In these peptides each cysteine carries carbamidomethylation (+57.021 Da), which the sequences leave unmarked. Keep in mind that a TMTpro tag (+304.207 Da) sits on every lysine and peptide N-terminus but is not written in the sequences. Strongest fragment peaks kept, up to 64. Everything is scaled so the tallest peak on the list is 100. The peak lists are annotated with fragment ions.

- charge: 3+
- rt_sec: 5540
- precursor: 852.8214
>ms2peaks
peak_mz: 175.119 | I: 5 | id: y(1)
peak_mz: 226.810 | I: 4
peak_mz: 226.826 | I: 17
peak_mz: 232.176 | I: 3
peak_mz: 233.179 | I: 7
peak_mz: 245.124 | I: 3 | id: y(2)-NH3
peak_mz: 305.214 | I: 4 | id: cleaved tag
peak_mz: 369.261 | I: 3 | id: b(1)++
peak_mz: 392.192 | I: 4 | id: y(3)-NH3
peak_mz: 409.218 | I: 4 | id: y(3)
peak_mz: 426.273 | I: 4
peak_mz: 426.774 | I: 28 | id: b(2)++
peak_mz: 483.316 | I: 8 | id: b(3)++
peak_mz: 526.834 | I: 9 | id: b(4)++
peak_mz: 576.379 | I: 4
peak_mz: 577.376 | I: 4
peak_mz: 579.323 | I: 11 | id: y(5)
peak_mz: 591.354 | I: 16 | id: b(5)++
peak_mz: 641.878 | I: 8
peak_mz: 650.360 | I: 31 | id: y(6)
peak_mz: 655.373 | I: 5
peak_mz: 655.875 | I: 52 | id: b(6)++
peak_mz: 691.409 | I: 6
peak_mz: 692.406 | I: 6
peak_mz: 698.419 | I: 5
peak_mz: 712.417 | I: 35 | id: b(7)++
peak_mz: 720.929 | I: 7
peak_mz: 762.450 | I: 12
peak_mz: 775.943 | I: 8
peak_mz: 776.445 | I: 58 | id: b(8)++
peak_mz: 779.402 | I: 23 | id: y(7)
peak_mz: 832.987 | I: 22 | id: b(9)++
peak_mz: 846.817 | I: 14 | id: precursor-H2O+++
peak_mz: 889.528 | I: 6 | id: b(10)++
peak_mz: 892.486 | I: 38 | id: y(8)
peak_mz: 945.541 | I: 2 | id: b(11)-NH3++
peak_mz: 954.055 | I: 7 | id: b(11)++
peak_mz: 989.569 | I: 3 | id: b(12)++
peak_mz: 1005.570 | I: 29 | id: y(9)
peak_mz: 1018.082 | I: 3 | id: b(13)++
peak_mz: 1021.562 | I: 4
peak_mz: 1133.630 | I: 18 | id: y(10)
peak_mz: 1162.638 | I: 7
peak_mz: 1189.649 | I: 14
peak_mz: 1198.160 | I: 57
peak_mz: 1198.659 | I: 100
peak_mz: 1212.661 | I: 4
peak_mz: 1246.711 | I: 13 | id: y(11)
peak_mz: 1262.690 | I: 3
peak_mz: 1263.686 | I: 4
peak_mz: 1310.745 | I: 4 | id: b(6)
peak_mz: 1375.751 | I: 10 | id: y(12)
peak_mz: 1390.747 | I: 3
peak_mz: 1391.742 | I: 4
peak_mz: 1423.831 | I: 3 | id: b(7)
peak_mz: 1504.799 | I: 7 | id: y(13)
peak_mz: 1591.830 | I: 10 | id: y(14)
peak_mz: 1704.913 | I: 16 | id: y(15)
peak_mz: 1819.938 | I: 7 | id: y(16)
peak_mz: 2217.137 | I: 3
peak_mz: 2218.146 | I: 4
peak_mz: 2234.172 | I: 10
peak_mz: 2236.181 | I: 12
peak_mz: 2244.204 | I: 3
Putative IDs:
  KDLSEELQILEAGLFSR	near certain
Elemental formula: C102[13C]14H192N24[15N]4O35
Precursor error: -1.3 ppm
Explained intensity: 60%

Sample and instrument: Peptides were produced with trypsin as the protease. Instrument of acquisition: Orbitrap Fusion Lumos.